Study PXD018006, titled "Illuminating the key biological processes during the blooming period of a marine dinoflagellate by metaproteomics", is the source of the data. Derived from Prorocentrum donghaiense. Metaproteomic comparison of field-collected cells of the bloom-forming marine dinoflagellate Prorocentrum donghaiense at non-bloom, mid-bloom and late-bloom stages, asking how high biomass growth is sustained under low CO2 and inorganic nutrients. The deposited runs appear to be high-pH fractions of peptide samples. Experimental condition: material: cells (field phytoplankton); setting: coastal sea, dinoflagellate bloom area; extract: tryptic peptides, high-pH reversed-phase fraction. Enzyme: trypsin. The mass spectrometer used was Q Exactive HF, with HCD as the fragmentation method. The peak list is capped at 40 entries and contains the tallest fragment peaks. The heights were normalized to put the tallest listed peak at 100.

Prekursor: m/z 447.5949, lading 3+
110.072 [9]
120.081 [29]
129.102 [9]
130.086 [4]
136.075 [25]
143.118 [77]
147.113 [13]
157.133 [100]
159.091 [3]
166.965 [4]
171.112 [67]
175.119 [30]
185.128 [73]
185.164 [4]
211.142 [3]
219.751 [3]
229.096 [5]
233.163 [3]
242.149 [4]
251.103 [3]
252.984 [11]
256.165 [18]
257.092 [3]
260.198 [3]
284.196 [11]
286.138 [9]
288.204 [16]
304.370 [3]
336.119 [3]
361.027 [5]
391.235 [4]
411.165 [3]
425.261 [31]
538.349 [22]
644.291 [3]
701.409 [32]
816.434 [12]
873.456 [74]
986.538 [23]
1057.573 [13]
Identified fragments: 175.119 is y1, 288.204 is y2, 425.261 is y3, 538.349 is y4, 701.409 is y5, 816.434 is y6, 873.456 is y7, 986.538 is y8, 1057.573 is y9, 171.112 is b2, 284.196 is b3, 143.118 is a2, 157.133 is internal AL-CO, 185.128 is internal AL, 242.149 is internal ALG, 256.165 is internal ALA, 286.138 is internal LGD, 336.119 is internal GDY, 110.072 is immonium H, 136.075 is immonium Y
Suggested sequence: VALALGDYLHIR
Certainty: 99%
PTMs: none | Monoisotopic mass: 1339.7612 Da | Precursor mass error: +1.2 ppm | Matched intensity: 85% | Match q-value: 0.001 | Observed mass: 1339.763 Da | Residues whose order the peaks leave open: V1-A2